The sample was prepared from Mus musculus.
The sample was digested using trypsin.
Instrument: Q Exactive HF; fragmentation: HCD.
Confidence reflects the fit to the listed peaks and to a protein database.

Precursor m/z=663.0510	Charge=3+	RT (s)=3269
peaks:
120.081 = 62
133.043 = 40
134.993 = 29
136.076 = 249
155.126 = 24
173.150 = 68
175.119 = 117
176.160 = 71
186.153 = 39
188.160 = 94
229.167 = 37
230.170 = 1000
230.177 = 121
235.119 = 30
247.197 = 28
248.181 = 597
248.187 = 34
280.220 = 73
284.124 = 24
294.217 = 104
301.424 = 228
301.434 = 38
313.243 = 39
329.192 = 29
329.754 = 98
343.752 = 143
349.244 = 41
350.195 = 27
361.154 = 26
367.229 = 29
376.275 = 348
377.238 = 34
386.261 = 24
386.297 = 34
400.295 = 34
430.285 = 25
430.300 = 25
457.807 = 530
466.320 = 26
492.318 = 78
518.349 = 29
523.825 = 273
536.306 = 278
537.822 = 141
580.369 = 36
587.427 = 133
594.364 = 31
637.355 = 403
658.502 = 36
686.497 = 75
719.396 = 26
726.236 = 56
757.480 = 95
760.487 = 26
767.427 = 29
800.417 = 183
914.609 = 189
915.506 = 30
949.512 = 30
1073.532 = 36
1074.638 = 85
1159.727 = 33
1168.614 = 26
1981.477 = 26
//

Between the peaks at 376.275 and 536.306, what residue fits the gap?
A residue mass of 160.031, that of cysteine (C) with carbamidomethylation, matches the observed gap of 160.031.

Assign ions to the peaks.
376.275 (y1 +K[TMT6plex]), 536.306 (y2 +C[Carbamidomethyl]), 637.355 (y3 +T), 800.417 (y4 +Y), 1073.532 (y6 +C[Carbamidomethyl]L), 587.427 (b1 +[TMT6plex]-K[TMT6plex]), 294.217 (b1^2+), 686.497 (b2 +V), 343.752 (b2^2+), 400.295 (b3^2+ +I), 914.609 (b4 +D), 457.807 (b4^2+), 1074.638 (b5 +C[Carbamidomethyl]), 537.822 (b5^2+), 594.364 (b6^2+ +L), 658.502 (a2), 133.043 (immonium C(cam)), 136.076 (immonium Y), 230.170 (tag ion)

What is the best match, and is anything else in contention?
[TMT6plex]-K[TMT6plex]VIDC[Carbamidomethyl]LYTC[Carbamidomethyl]K[TMT6plex]
Assignment confidence: 0.99